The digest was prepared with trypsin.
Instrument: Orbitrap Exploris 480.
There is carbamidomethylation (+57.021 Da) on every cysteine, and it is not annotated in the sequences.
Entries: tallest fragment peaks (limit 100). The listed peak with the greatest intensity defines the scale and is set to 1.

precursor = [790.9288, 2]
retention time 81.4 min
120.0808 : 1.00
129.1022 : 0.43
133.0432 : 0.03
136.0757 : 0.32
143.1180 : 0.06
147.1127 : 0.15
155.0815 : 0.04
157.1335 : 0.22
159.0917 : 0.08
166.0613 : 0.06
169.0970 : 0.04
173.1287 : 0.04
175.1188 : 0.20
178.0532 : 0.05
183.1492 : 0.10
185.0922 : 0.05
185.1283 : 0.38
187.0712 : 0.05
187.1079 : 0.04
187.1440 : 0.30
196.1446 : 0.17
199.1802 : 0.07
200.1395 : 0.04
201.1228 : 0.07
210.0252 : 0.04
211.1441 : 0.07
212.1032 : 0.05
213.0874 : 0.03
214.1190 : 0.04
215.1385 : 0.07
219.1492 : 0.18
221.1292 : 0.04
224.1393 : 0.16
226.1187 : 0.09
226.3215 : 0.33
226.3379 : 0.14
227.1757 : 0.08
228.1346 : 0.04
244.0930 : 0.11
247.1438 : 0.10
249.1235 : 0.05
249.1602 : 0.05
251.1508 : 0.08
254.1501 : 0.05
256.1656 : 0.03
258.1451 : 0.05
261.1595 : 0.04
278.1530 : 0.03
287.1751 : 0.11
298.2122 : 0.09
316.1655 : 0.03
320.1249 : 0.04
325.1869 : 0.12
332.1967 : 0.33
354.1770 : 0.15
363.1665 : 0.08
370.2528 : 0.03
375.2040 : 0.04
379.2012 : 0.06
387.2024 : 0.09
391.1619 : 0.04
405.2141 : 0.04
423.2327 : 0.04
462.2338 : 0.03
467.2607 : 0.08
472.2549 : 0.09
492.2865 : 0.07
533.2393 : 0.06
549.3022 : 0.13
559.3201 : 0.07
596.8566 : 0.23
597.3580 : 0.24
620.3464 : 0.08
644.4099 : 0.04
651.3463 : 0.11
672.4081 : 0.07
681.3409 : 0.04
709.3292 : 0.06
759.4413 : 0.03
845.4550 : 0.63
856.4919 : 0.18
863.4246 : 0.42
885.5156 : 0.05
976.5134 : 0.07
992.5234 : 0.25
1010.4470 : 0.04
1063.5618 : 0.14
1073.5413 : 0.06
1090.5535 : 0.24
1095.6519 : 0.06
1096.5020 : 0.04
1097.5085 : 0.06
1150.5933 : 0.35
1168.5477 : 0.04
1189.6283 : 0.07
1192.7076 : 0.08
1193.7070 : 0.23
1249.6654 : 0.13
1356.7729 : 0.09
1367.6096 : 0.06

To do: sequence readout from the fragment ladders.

Precursor m/z = 790.9288, charge = 2+, neutral mass = 1579.843 Da.

From the C-terminus, the y series, with water plus one proton (19.018) as its origin:
y1 147.1127: +128.0949 = K
y2 278.1530: +131.0403 = M
y3 379.2012: +101.0482 = T
y4 492.2865: +113.0853 = L/I
y5 620.3464: +128.0599 = Q
y7 845.4550: +225.1086 = a gap (could be P + Q, in either order)
y8 992.5234: +147.0684 = F
y9 1063.5618: +71.0384 = A
y10 1150.5933: +87.0315 = S
y11 1249.6654: +99.0721 = V
Last y ion to MH+: 331.18 = an unresolved gap

Start at 1.007 (a proton) and follow the b series from the N-terminus:
b2 185.1283: +184.1210 = a gap (could be A + L/I, in either order)
b3 332.1967: +147.0684 = F

Reading, N- to C-terminus: [gap 184.1210]FVSAF[gap 225.1086]QLTMK (unresolved stretches are given as masses). Any L could be I.

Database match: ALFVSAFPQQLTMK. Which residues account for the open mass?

The gap of 184.1210 is AL, calculated 184.121.
The gap of 225.1086 is PQ, calculated 225.111.
Calculated mass 1579.843 Da; observed 1579.843 Da.

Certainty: 0.99
Fragment assignments:
120.0808 → F immonium
129.1022 → y1-H2O
147.1127 → y1
157.1335 → a2
185.1283 → b2
258.1451 → internal-VSA
278.1530 → y2
316.1655 → internal-AFP
332.1967 → b3
354.1770 → internal-PQQ
379.2012 → y3
405.2141 → internal-FVSA
423.2327 → y7++
467.2607 → internal-PQQL
492.2865 → y4
620.3464 → y5
845.4550 → y7
992.5234 → y8
1063.5618 → y9
1150.5933 → y10
1249.6654 → y11
Likely co-fragmented peptide: ADGFVNLPDFTVER (2+), giving y1 175.1188, b2 187.0712, b3 244.0930, b4 391.1619, y5 651.3463, y7 863.4246, y8 976.5134, y9 1090.5535, y10 1189.6283